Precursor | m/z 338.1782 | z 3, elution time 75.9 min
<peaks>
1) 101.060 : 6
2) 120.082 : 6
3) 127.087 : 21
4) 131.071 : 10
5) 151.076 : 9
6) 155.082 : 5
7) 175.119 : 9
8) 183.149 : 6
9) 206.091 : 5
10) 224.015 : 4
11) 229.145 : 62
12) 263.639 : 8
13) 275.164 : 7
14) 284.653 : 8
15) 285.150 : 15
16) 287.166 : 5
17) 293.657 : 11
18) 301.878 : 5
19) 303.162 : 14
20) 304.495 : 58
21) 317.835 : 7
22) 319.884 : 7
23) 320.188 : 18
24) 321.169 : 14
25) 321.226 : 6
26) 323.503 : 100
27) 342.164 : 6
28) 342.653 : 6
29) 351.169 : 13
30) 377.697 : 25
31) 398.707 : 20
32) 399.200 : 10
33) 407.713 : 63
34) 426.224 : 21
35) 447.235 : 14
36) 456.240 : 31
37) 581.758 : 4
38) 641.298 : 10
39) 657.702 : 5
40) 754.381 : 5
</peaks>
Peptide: TPLDFLLR plus a calcium ion in place of two protons (+37.947 Da), site not determined [probable, 90%]
Protein's organism: Saccharomyces cerevisiae; Precursor neutral mass: 1011.513 Da
Fragment matches:
<peaks>
1) 101.060 : 6 none
2) 120.082 : 6 imm F
3) 127.087 : 21 none
4) 131.071 : 10 none
5) 151.076 : 9 none
6) 155.082 : 5 none
7) 175.119 : 9 y1
8) 183.149 : 6 none
9) 206.091 : 5 none
10) 224.015 : 4 none
11) 229.145 : 62 none
12) 263.639 : 8 none
13) 275.164 : 7 none
14) 284.653 : 8 none
15) 285.150 : 15 none
16) 287.166 : 5 none
17) 293.657 : 11 none
18) 301.878 : 5 none
19) 303.162 : 14 none
20) 304.495 : 58 y7^3
21) 317.835 : 7 none
22) 319.884 : 7 none
23) 320.188 : 18 none
24) 321.169 : 14 none
25) 321.226 : 6 none
26) 323.503 : 100 none
27) 342.164 : 6 y5-18^2
28) 342.653 : 6 y5-17^2
29) 351.169 : 13 y5^2
30) 377.697 : 25 none
31) 398.707 : 20 y6-18^2
32) 399.200 : 10 y6-17^2
33) 407.713 : 63 y6^2
34) 426.224 : 21 none
35) 447.235 : 14 y7-18^2
36) 456.240 : 31 y7^2
37) 581.758 : 4 none
38) 641.298 : 10 none
39) 657.702 : 5 none
40) 754.381 : 5 none
</peaks>

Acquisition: The sample was taken from Saccharomyces cerevisiae. Experimental condition: material: mitochondria; genotype: fmp40 deletion; method: Orbitrap Exploris 480, DDA positive mode. Cleaved with trypsin. Fragmentation was done with HCD.